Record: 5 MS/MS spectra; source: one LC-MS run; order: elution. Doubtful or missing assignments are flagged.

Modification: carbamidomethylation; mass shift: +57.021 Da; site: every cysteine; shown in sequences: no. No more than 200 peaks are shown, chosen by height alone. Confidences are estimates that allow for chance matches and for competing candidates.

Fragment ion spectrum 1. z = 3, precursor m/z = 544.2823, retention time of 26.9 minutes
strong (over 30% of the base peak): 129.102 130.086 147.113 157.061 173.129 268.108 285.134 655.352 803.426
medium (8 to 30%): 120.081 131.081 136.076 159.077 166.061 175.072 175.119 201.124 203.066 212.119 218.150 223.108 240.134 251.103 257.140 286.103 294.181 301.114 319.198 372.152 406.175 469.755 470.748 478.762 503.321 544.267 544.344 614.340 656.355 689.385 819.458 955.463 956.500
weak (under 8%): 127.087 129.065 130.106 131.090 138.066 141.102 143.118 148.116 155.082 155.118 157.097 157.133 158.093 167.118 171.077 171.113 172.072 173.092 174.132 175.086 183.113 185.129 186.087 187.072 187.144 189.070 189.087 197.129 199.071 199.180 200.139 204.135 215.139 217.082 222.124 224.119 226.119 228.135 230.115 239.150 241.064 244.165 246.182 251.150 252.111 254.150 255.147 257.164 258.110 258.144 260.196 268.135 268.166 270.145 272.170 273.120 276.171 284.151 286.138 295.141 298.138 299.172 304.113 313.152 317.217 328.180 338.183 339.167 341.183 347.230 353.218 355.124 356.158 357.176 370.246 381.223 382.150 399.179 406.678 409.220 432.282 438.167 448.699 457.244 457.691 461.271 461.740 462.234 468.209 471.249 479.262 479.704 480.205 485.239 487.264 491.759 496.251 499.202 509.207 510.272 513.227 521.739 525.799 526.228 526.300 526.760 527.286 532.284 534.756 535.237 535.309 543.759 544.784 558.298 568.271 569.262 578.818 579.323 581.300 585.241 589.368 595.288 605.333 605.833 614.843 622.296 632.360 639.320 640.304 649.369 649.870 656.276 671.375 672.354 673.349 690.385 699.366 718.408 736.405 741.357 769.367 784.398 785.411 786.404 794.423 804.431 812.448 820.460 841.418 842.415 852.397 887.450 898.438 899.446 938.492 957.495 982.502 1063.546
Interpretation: SDTVASLHTEKNTVK via the M+1 peak (prob. 0.90)
Bonds covered: 13 of 14; Neutral mass: 1629.825 Da (M+1 peak)
Peak annotations: y1-H2O (129.102) | y1-NH3 (130.086) | y1-H2O iso1 (130.106) | y1-NH3 iso1 (131.090) | y1 (147.113) | y1 iso1 (148.116) | a2 (175.072) | b2 (203.066) | internal VAS-H2O (240.134) | y2 (246.182) | internal VAS (258.144) | b3-H2O (286.103) | b3 (304.113) | internal SLH (338.183) | y3 (347.230) | internal ASLH (409.220) | y4 (461.271) | y8-H2O^2 (469.755) | y8^2 (478.762) | y8^2 iso1 (479.262) | internal HTEK (496.251) | y9^2 (535.309) | y10^2 (578.818) | y10^2 iso1 (579.323) | y5 (589.368) | y11-H2O^2 (605.333) | y11-H2O^2 iso1 (605.833) | y11^2 (614.340) | y11^2 iso1 (614.843) | y6 (718.408) | y7 (819.458) | y7 iso1 (820.460)

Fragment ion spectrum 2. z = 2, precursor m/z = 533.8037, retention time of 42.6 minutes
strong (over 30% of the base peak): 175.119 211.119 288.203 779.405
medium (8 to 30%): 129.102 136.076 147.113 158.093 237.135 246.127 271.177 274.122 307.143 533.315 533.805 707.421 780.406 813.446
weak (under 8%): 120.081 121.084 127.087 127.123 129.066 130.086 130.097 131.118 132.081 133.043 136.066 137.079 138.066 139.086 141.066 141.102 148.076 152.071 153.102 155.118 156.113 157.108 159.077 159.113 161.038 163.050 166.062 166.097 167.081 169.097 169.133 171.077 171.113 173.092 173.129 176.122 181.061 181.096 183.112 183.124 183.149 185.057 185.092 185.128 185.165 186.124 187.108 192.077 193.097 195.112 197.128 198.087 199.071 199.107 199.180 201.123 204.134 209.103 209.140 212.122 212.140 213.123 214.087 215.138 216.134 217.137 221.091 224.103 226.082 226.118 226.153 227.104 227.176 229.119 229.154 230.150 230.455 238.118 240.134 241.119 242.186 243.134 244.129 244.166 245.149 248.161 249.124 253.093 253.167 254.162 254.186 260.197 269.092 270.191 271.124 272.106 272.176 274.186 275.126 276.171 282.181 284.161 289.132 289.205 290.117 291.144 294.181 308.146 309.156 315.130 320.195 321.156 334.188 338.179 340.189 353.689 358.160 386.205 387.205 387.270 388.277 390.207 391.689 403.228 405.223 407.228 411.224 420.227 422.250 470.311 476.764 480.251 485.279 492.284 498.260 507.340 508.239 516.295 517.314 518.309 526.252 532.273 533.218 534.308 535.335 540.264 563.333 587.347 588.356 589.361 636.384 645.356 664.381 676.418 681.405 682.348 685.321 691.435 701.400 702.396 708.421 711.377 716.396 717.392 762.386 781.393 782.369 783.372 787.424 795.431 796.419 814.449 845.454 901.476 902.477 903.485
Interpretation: (+26.02)-ARPALEDLR (prob. 0.80)
Neutral mass: 1065.593 Da
Peak annotations: internal PA-CO (141.102) | y1-H2O (157.108) | y1-NH3 (158.093) | internal PA (169.097) | y1 (175.119) | y1 iso1 (176.122) | internal AL (185.128) | internal DL-CO (201.123) | internal LE-CO (215.138) | internal DL (229.119) | b2-NH3 (237.135) | internal LE (243.134) | b2 (254.162) | y2-H2O (270.191) | y2-NH3 (271.177) | internal PAL (282.181) | y2 (288.203) | y2 iso1 (289.205) | b3-NH3 (334.188) | internal LED (358.160) | y3-NH3 (386.205) | b7^2 (390.207) | y3 (403.228) | b4-NH3 (405.223) | y7^2 (407.228) | internal PALE (411.224) | b4 (422.250) | y8-NH3^2 (476.764) | y8^2 (485.279) | b5-NH3 (518.309) | internal PALED (526.252) | precursor^2 (533.805) | precursor^2 iso1 (534.308) | a6 (636.384) | y5 (645.356) | b6 (664.381) | y6 (716.396) | b7-NH3 (762.386) | b7 (779.405) | b7 iso1 (780.406) | y7-H2O (795.431) | y7-NH3 (796.419) | y7 (813.446) | y7 iso1 (814.449)

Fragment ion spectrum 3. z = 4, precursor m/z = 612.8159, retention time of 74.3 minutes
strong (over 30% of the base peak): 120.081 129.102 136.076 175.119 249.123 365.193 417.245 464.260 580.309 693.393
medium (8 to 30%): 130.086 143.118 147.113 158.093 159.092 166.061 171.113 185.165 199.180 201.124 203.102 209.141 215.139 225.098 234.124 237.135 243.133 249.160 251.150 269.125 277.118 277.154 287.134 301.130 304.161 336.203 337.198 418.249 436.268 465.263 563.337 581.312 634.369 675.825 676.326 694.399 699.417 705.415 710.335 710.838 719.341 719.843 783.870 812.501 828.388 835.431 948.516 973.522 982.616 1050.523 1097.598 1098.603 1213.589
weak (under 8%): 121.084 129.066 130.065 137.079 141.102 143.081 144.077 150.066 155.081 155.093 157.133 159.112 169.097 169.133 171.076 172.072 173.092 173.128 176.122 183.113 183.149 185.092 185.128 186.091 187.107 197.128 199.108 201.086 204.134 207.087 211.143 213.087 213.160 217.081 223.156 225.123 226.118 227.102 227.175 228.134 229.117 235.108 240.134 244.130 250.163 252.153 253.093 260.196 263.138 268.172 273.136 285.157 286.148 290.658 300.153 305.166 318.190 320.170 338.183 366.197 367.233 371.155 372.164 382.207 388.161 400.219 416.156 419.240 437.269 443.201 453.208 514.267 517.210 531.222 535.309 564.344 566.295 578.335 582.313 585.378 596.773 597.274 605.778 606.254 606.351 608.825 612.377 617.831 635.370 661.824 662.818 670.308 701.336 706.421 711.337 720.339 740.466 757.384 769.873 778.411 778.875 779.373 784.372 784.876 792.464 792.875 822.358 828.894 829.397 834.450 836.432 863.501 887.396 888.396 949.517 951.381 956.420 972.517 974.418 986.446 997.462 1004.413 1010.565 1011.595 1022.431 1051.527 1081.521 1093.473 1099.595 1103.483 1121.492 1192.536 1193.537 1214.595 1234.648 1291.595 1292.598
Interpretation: GAVHVVAAETDYHSFAVLYLER via the M+1 peak (prob. 0.99)
Bonds covered: 18 of 21; Neutral mass: 2447.234 Da (M+1 peak)
Peak annotations: imm(F) (120.081) | imm(F) iso1 (121.084) | b2 (129.066) | imm(Y) (136.076) | imm(Y) iso1 (137.079) | internal AA (143.081) | internal AV-CO (143.118) | y1-NH3 (158.093) | internal AV (171.113) | internal AE-CO (173.092) | y1 (175.119) | y1 iso1 (176.122) | internal VL-CO (185.165) | internal AE (201.086) | internal HS-H2O (207.087) | internal VH-CO (209.141) | internal VL (213.160) | internal LE-CO (215.139) | internal TD (217.081) | internal HS (225.098) | internal LE-H2O (225.123) | b3 (228.134) | internal SF (235.108) | internal VH (237.135) | internal LE (243.133) | internal LY-CO (249.160) | internal LY-CO iso1 (250.163) | internal YH-CO (273.136) | internal LY (277.154) | y2-H2O (286.148) | y2-NH3 (287.134) | y4^2 (290.658) | internal YH (301.130) | y2 (304.161) | y2 iso1 (305.166) | internal VHV (336.203) | a4 (337.198) | b4 (365.193) | b4 iso1 (366.197) | internal HSF (372.164) | internal YHS (388.161) | y3-NH3 (400.219) | internal DYH (416.156) | y3 (417.245) | y3 iso1 (418.249) | a5 (436.268) | a5 iso1 (437.269) | internal HSFA (443.201) | b5 (464.260) | b5 iso1 (465.263) | b6 (563.337) | b6 iso1 (564.344) | y4 (580.309) | y4 iso1 (581.312) | y4 iso2 (582.313) | y10-H2O^2 (608.825) | y10^2 (617.831) | b7 (634.369) | b7 iso1 (635.370) | b13^2 (675.825) | b13^2 iso1 (676.326) | y5 (693.393) | y5 iso1 (694.399) | b14-H2O^2 (710.335) | b14-H2O^2 iso1 (710.838) | b14-H2O^2 iso2 (711.337) | b14^2 (719.341) | b14^2 iso1 (719.843) | b14^2 iso2 (720.339) | b15-H2O^2 (783.870) | b15-H2O^2 iso1 (784.372) | b15-H2O^2 iso2 (784.876) | y6 (792.464) | b15^2 (792.875) | b16^2 (828.388) | b16^2 iso1 (828.894) | b16^2 iso2 (829.397) | b9 (834.450) | y7 (863.501) | y8 (1010.565) | b11 (1050.523) | b11 iso1 (1051.527) | y9 (1097.598) | y9 iso1 (1098.603) | b12 (1213.589) | b12 iso1 (1214.595) | y10 (1234.648)

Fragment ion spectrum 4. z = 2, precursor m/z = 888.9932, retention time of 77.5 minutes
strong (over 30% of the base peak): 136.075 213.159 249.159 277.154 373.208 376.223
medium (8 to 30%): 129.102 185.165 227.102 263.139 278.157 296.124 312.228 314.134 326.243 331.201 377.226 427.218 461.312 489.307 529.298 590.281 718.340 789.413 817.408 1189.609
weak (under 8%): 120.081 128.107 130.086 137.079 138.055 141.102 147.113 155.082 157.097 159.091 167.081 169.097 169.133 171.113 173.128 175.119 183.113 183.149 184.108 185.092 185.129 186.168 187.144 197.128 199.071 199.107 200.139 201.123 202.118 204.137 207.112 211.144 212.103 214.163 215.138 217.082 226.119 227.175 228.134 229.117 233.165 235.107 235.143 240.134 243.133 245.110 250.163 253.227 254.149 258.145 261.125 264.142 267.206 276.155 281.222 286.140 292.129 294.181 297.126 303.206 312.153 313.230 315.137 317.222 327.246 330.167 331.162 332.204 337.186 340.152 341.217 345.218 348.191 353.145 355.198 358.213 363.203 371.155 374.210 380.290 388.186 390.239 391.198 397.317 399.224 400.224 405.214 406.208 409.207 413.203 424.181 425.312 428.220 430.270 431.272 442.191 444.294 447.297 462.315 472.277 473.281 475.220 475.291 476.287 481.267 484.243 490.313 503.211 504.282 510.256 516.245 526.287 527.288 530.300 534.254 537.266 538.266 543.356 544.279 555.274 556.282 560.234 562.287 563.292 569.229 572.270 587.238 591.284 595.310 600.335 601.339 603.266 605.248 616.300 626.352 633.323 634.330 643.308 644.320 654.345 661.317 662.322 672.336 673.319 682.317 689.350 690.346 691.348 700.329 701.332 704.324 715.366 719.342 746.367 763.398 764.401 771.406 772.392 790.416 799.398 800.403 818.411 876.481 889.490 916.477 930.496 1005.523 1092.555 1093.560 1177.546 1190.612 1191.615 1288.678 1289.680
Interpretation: YIVLVPSELYAGVPEK (prob. 0.99)
Bonds covered: 14 of 15; Neutral mass: 1775.972 Da
Peak annotations: y1-H2O (129.102) | y1-NH3 (130.086) | imm(Y) (136.075) | imm(Y) iso1 (137.079) | y1 (147.113) | internal GV (157.097) | internal PS-H2O (167.081) | internal VP-CO (169.133) | internal PS (185.092) | internal IV-CO (185.165) | internal IV-CO iso1 (186.168) | internal VP (197.128) | internal SE-H2O (199.071) | internal PE-CO (199.107) | internal YA-CO (207.112) | internal IV (213.159) | internal IV iso1 (214.163) | internal EL-CO (215.138) | internal SE (217.082) | internal PE (227.102) | internal AGV (228.134) | internal YA (235.107) | internal EL (243.133) | a2 (249.159) | a2 iso1 (250.163) | internal GVP (254.149) | y2-H2O (258.145) | y2 (276.155) | b2 (277.154) | b2 iso1 (278.157) | internal YAG (292.129) | internal PSE-H2O (296.124) | internal PSE-H2O iso1 (297.126) | internal SEL-H2O (312.153) | internal VLV (312.228) | internal VLV iso1 (313.230) | internal PSE (314.134) | internal PSE iso1 (315.137) | internal IVL (326.243) | internal IVL iso1 (327.246) | internal SEL (330.167) | internal LYA (348.191) | y3-H2O (355.198) | b3-H2O (358.213) | y3 (373.208) | y3 iso1 (374.210) | b3 (376.223) | b3 iso1 (377.226) | internal YAGV (391.198) | internal LYAG (405.214) | internal VPSE (413.203) | internal IVLV (425.312) | internal PSEL (427.218) | internal PSEL iso1 (428.220) | a4 (461.312) | a4 iso1 (462.315) | y4 (472.277) | y4 iso1 (473.281) | b4 (489.307) | b4 iso1 (490.313) | y5 (529.298) | y5 iso1 (530.300) | internal PSELY (590.281) | internal PSELY iso1 (591.284) | y11^2 (595.310) | y6 (600.335) | y6 iso1 (601.339) | internal PSELYA (661.317) | internal PSELYA iso1 (662.322) | y7-NH3 (746.367) | y7 (763.398) | y7 iso1 (764.401) | y8 (876.481) | y9 (1005.523) | y10 (1092.555) | y10 iso1 (1093.560) | y11 (1189.609) | y11 iso1 (1190.612) | y11 iso2 (1191.615) | y12 (1288.678) | y12 iso1 (1289.680)

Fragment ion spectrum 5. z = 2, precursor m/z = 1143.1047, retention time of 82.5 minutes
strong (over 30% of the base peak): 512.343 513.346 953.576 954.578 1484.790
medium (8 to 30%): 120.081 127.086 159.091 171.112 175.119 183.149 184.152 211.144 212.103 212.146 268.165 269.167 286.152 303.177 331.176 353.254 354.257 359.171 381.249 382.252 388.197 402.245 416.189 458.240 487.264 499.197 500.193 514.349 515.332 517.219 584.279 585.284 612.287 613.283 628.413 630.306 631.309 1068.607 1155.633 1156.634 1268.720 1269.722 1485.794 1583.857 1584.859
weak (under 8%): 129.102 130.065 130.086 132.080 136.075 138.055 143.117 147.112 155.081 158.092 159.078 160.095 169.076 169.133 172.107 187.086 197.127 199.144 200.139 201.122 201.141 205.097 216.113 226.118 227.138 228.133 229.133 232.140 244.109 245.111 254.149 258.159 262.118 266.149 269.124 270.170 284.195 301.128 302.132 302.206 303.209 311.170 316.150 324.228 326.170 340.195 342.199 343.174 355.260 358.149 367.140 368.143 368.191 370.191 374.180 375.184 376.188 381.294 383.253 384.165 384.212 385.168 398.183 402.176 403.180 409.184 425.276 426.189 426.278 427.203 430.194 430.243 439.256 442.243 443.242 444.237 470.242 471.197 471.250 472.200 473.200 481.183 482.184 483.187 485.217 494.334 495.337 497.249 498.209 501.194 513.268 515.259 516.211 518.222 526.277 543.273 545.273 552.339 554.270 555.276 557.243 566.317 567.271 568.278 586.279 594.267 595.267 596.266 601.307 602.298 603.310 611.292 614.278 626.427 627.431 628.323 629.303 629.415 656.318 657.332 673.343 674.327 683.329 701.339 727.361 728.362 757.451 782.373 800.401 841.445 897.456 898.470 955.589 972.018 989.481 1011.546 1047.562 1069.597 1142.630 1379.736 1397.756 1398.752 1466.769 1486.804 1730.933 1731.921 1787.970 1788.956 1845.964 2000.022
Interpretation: VWGPGGFVSELSDPVELLVAGR via the M+1 peak (prob. 0.99)
Bonds covered: 18 of 21; Neutral mass: 2284.195 Da (M+1 peak)
Peak annotations: imm(F) (120.081) | y1-NH3 (158.092) | imm(W) (159.091) | imm(W) iso1 (160.095) | y1 (175.119) | internal GPG (212.103) | internal VAG (228.133) | y2 (232.140) | a2 (258.159) | internal GGF (262.118) | internal GPGG (269.124) | internal LVA (284.195) | b2 (286.152) | y3 (303.177) | internal VSE (316.150) | internal PVE (326.170) | internal VEL (342.199) | b3 (343.174) | internal PGGF (359.171) | internal WGPG (398.183) | y4 (402.245) | internal PVEL (439.256) | internal PGGFV (458.240) | b5 (497.249) | y5 (515.332) | a6 (526.277) | internal PGGFVS (545.273) | internal PVELL (552.339) | b6 (554.270) | b6 iso1 (555.276) | y6 (628.413) | y6 iso1 (629.415) | a7 (673.343) | b7-H2O (683.329) | b7 (701.339) | y7 (757.451) | b8 (800.401) | y9 (953.576) | y9 iso1 (954.578) | y9 iso2 (955.589) | y10 (1068.607) | y11 (1155.633) | y11 iso1 (1156.634) | y12 (1268.720) | y12 iso1 (1269.722) | y13-H2O (1379.736) | y13 (1397.756) | y13 iso1 (1398.752) | y14-H2O (1466.769) | y14 (1484.790) | y14 iso1 (1485.794) | y14 iso2 (1486.804) | y15 (1583.857) | y15 iso1 (1584.859) | y16 (1730.933)

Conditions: Enzymatic digestion was performed using trypsin. The instrument was Q Exactive.